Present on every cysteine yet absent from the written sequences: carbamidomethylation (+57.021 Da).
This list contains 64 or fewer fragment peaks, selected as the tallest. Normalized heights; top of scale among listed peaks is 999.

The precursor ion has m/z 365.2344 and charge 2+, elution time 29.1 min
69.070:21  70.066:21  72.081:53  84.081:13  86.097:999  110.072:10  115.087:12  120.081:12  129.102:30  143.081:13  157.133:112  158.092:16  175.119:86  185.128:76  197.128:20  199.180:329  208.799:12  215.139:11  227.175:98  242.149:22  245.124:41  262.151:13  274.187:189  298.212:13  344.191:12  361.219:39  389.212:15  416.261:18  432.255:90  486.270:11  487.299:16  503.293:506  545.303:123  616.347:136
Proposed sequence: LLAAVSR, probability 0.99
Modified residues: none; Elemental formula: C32H60N10O9; Share of listed intensity explained: 80%; Bond coverage: 5 of 6; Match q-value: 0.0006; From protein: Fumarate hydratase class II (fumC, A0A9R0P5K4); Residues: 371-377; Taxon: Amycolatopsis mediterranei; Precursor neutral mass: 728.454 Da
Annotated peaks: [(72.081, "immonium V"), (86.097, "immonium L/I"), (115.087, "int AA-CO"), (143.081, "int AA"), (157.133, "int LA-CO"), (158.092, "y1-NH3"), (175.119, "y1"), (185.128, "int LA"), (199.180, "a2"), (227.175, "b2"), (242.149, "int AAV"), (245.124, "y2-NH3"), (262.151, "y2"), (298.212, "b3"), (344.191, "y3-NH3"), (361.219, "y3"), (432.255, "y4"), (486.270, "y5-NH3"), (503.293, "y5")]

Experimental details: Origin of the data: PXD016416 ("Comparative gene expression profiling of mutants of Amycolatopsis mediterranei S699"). In terms of species, the sample is from Amycolatopsis mediterranei S699. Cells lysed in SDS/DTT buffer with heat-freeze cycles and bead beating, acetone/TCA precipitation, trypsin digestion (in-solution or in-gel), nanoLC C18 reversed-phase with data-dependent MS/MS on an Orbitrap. Sample details: material: cells. The sample was digested using trypsin. The instrument was Q Exactive.